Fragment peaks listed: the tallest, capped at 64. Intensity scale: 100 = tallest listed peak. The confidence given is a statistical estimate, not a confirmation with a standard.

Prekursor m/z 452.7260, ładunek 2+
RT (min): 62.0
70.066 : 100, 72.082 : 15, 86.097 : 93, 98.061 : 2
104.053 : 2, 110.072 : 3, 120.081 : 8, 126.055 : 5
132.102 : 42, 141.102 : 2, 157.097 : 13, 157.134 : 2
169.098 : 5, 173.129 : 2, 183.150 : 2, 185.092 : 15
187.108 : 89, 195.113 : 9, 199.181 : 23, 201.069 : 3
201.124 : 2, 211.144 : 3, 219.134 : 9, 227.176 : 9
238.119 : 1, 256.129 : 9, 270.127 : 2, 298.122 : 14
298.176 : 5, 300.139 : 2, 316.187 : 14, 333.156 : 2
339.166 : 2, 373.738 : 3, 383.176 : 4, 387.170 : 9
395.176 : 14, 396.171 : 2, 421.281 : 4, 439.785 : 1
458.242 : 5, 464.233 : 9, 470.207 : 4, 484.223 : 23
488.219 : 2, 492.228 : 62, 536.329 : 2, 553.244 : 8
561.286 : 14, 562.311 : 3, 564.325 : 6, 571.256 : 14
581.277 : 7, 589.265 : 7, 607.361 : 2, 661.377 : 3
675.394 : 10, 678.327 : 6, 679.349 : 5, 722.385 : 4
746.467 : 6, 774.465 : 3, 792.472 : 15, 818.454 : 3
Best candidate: SPAMTTPSL - firm, 99%
PTMs: none; Formula: C38H65N9O14S; Monoisotopic mass: 903.4372 Da; Backbone bonds with an ion: 7 of 8; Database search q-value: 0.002; Organism: Homo sapiens; Observed mass: 903.437 Da
Ion assignments: 70.066 (Imm-P) | 86.097 (Imm-L/I) | 132.102 (y1) | 185.092 (b2) | 571.256 (b6-H2O) | 316.187 (y3) | 157.097 (a2) | 219.134 (y2) | 387.170 (b4) | 256.129 (b3) | 589.265 (b6) | 298.176 (y3-H2O) | 169.098 (int. PA) | 470.207 (b5-H2O) | 201.124 (y2-H2O) | 104.053 (Imm-M) | 141.102 (int. PA-CO) | 300.139 (int. PAM) | 488.219 (b5) | 238.119 (b3-H2O)
Likely co-fragmented peptide: LLPPPPCPA [z=2] - 187.108 (y2) | 227.176 (b2) | 421.281 (b4) | 484.223 (y5) | 581.277 (y6) | 678.327 (y7)

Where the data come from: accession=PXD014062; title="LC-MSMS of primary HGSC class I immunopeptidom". The sample was obtained from Homo sapiens. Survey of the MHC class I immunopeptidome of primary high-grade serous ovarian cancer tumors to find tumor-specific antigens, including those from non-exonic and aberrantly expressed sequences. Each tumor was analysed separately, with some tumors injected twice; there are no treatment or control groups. Digestion protocol: none (no protease). The peptides were measured on Q Exactive HF.